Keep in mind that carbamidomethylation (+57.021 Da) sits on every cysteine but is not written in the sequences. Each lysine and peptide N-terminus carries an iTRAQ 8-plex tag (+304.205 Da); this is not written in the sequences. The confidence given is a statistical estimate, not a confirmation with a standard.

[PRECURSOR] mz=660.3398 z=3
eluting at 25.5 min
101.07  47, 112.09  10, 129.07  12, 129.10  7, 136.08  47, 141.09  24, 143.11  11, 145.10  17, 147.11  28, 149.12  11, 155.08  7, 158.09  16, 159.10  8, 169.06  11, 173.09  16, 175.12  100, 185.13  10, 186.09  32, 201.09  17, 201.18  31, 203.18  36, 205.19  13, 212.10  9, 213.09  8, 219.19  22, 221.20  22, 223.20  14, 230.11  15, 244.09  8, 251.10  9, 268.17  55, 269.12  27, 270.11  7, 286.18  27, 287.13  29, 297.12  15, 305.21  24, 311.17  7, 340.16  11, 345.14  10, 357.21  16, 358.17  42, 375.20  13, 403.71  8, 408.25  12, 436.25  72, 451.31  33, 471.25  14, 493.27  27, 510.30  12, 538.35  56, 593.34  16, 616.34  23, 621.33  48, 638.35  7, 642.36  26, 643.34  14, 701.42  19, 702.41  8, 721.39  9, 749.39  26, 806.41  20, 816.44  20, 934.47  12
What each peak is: y1 +K = 451.31, y2 +S = 538.35, y3 +Y = 701.42, y4 +D = 816.44, b1 +M = 436.25, b2 +G = 493.27, b3 +Q = 621.33, b4 +Q = 749.39, b5 +G = 806.41, b6 +Q = 934.47, a1 = 408.25, a3 = 593.34, a4 = 721.39, int GQT-H2O = 269.12, int GQT = 287.13, imm. Q = 101.07, imm. Y = 136.08, intact tag = 305.21
Candidates:
- MGQQGQTQDYSK (confidence 0.99)
Modifications: only the fixed ones
Molecular formula: C69[13C]14H135N23[15N]2O28S
Calculated monoisotopic mass: 1978.0039 Da
Mass error: -3.2 ppm
Explained intensity: 39%
Backbone bonds with an ion: 10 of 11
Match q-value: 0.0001
Protein: Far upstream element-binding protein 1 (FUBP1, A0A452EGN5)
Organism: Capra hircus
Observed mass: 1977.998 Da

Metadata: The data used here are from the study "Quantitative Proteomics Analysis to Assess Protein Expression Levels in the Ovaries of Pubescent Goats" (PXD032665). Sample: Capra hircus. Digestion enzyme: trypsin. Acquisition instrument: Q Exactive HF.